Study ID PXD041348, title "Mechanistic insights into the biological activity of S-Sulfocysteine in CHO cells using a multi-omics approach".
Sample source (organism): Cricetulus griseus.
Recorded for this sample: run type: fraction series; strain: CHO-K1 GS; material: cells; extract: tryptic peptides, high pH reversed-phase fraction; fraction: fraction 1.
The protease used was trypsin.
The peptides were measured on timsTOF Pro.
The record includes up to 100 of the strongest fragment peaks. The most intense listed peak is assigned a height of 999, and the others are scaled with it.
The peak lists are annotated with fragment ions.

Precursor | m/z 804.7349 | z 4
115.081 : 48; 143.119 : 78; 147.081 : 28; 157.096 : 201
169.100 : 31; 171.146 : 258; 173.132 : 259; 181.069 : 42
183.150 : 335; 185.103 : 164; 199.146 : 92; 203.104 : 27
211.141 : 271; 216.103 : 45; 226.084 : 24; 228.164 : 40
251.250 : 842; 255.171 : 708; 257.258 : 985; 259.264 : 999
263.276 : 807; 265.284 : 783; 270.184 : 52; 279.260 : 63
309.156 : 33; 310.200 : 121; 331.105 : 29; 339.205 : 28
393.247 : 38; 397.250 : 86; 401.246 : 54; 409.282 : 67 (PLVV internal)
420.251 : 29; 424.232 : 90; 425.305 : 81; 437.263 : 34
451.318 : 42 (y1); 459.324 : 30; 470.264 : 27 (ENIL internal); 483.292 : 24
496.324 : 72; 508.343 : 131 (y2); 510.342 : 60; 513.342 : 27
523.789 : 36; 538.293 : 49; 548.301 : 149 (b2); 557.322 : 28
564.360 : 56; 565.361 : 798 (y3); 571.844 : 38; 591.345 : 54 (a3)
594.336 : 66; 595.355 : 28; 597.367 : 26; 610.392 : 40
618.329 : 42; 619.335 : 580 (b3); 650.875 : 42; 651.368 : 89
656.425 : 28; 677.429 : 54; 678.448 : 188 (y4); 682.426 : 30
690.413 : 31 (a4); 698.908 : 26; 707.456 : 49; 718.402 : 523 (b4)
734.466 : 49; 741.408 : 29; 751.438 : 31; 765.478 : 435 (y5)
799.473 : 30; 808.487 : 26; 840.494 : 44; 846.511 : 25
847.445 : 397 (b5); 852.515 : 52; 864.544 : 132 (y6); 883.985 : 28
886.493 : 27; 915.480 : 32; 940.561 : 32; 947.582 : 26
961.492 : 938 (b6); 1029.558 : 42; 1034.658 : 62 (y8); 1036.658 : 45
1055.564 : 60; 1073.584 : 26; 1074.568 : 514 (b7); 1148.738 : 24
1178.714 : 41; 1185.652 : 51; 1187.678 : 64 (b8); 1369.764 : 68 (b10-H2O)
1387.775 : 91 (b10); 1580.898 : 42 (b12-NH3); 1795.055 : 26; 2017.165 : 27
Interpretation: [+304.2071]-DQAVENILLSPLVVVSSLGLVSLGGK[+304.2071] - 0.99
Modifications: a TMTpro tag on the N-terminus and a TMTpro tag on K26
Calculated monoisotopic mass: 3214.9038 Da
Bonds covered: 15 of 25
Residues the ladder does not order: D1-Q2, L9-S10, P11-L18, G19-L20